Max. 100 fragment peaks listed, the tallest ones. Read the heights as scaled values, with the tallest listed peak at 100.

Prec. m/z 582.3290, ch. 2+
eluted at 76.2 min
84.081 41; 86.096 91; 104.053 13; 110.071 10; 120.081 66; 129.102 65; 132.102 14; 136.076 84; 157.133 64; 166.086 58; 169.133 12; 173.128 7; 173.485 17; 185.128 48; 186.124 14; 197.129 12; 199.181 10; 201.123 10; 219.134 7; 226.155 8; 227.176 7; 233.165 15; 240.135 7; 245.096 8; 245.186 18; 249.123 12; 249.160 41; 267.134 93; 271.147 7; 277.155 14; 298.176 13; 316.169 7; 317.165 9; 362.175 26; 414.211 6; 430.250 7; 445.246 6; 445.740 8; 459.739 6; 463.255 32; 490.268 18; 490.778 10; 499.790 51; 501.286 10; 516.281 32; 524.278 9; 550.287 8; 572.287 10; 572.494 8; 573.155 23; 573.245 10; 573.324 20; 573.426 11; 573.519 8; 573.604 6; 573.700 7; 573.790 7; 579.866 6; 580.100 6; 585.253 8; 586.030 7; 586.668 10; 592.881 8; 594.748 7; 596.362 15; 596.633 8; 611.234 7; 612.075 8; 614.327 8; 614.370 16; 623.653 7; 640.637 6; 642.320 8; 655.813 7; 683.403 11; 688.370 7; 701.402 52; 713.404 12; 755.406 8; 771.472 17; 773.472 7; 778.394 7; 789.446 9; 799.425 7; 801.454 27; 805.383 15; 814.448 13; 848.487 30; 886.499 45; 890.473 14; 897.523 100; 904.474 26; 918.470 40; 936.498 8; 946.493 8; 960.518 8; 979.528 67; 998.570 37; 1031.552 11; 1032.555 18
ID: ALMGKISPVTF (prob. 0.99)
Elemental formula: C54H90N12O14S | Calculated monoisotopic mass: 1162.6420 Da | Intensity explained: 52% | Cleavages seen: 7 of 10 | Observed mass: 1162.643 Da
Explained peaks: 897.523 = b9, 267.134 = y2, 86.096 = L/I immonium, 979.528 = y9, 120.081 = F immonium, 157.133 = a2, 166.086 = y1, 701.402 = b7, 499.790 = b10²⁺, 185.128 = b2, 84.081 = K-NH3 immonium, 998.570 = b10, 463.255 = y4, 848.487 = y8, 573.324 = precursor-H2O²⁺, 490.268 = y9²⁺, 614.370 = b6, 596.362 = b6-H2O, 186.124 = int(GK), 104.053 = M immonium, 298.176 = int(ISP), 197.129 = int(PV), 249.123 = y2-H2O, 169.133 = int(PV-CO), 201.123 = int(IS), 501.286 = b5, 317.165 = int(MGK), 550.287 = y5, 173.128 = int(IS-CO), 430.250 = int(LMGK), 316.169 = b3, 445.246 = y4-H2O
Another precursor seems to contribute: YLDQRELLL/2 at m/z 581.83, with 132.102 = y1, 245.186 = y2, 277.155 = b2, 771.472 = y6, 805.383 = b6, 886.499 = y7, 918.470 = b7, 1031.552 = b8

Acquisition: The sample was taken from Homo sapiens. Sample details: run type: fraction series; strain: SK-N-MC expressing HLA-A*02:01; material: cells; health: Ewing sarcoma; treatment: interferon gamma; dose: 100 IU/mL; time: 24 h; extract: HLA class I peptides (bb7.2 immunoprecipitation); fraction: 6. The analysis was done without digesting the sample with a protease. The mass spectrometer used was Orbitrap Fusion, with HCD as the fragmentation method.